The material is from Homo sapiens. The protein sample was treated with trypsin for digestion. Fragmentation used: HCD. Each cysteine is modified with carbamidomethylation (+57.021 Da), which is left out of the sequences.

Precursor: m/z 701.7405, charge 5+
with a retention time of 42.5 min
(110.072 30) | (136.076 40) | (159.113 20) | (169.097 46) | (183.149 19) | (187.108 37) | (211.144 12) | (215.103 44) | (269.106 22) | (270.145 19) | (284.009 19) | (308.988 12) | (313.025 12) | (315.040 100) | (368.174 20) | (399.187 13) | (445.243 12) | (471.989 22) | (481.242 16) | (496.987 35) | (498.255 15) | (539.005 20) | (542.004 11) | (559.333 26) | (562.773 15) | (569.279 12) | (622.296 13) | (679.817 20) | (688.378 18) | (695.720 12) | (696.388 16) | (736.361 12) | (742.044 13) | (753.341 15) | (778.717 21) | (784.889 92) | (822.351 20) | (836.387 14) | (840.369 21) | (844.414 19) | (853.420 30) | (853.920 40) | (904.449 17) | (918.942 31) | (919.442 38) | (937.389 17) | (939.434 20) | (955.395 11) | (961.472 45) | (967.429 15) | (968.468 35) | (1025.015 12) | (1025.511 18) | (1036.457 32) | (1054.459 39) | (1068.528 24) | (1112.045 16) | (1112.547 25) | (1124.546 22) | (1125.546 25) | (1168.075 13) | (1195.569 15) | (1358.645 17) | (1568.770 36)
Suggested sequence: VDSGYRSAMSVQSSLVMHPIYAYGSEEQRQK isolated at M+1
Chance of being right: 90%
Could also be: n/a
Mods: none
Calculated monoisotopic mass: 3502.6609 Da
Explained intensity: 67%
Backbone bonds with an ion: 18 of 30
Organism: Homo sapiens
Observed mass: 3503.666 Da (M+1 peak)
Order not shown by the fragments: V1-D2, S3-A8, V11-Q12, L15-V16, S25-E26, Q28-K31
Assigned peaks:
- 110.072: imm(H)
- 136.076: imm(Y)
- 183.149: internal-PI-CO
- 187.108: a2
- 211.144: internal-PI
- 215.103: b2
- 269.106: internal-MH
- 368.174: internal-VMH
- 445.243: internal-PIYA
- 481.242: y8++
- 559.333: y4
- 562.773: y9++
- 569.279: y14+++
- 679.817: y11++
- 688.378: y5
- 736.361: y12++
- 784.889: y13++
- 836.387: b8
- 844.414: y14-H2O++
- 853.420: y14++
- 853.920: y14++ M+1
- 904.449: y7
- 918.942: y15++
- 919.442: y15++ M+1
- 939.434: b26+++
- 961.472: y8
- 967.429: b9
- 968.468: b18++
- 1025.015: y17++
- 1025.511: y17++ M+1
- 1036.457: b10-H2O
- 1054.459: b10
- 1068.528: y18++
- 1112.045: y19++
- 1112.547: y19++ M+1
- 1124.546: y9
- 1125.546: y9 M+1
- 1195.569: y10
- 1358.645: y11
- 1568.770: y13